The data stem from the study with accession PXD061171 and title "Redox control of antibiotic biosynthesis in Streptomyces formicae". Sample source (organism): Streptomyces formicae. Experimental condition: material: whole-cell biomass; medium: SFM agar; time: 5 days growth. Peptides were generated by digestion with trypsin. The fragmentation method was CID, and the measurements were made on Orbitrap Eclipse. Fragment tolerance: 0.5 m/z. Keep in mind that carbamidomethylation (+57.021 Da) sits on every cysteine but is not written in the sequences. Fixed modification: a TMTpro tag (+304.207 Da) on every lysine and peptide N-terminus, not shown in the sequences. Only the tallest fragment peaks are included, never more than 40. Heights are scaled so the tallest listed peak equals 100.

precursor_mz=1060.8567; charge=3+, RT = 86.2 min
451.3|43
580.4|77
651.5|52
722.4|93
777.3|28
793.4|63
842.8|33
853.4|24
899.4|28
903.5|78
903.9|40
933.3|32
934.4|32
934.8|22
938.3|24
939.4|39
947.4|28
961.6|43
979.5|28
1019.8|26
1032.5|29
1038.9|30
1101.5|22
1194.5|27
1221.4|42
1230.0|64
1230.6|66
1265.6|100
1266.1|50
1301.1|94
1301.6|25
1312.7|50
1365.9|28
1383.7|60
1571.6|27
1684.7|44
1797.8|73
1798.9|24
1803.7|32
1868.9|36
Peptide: VLSDDGYGEDSEIIAGM(ox)EWAAAEK [90%]
PTMs: oxidation on M17; Elemental formula: C126[13C]14H216N28[15N]4O49S; Monoisotopic mass: 3179.5466 Da; Explained intensity: 66%; Cleavages seen: 10 of 23; From protein: Peptidase S8/S53 domain-containing protein (KY5_5080, A0A291QEW0); Position in protein: 303-326; Observed mass: 3179.548 Da; Order not shown by the fragments: V1-E12, G16-E18
Peak annotations:
451.3|43 y1
580.4|77 y2
651.5|52 y3
722.4|93 y4
777.3|28 b12-H2O++
793.4|63 y5
842.8|33 b13++
853.4|24 none
899.4|28 b14++
903.5|78 none
903.9|40 none
933.3|32 none
934.4|32 none
934.8|22 b15++
938.3|24 none
939.4|39 none
947.4|28 none
961.6|43 y6-H2O
979.5|28 y6
1019.8|26 none
1032.5|29 none
1038.9|30 none
1101.5|22 b18++
1194.5|27 b19++
1221.4|42 none
1230.0|64 b20++
1230.6|66 none
1265.6|100 b21++
1266.1|50 none
1301.1|94 b22++
1301.6|25 none
1312.7|50 y9
1365.9|28 b23++
1383.7|60 y10
1571.6|27 b12
1684.7|44 b13
1797.8|73 b14
1798.9|24 b14 isotope
1803.7|32 none
1868.9|36 b15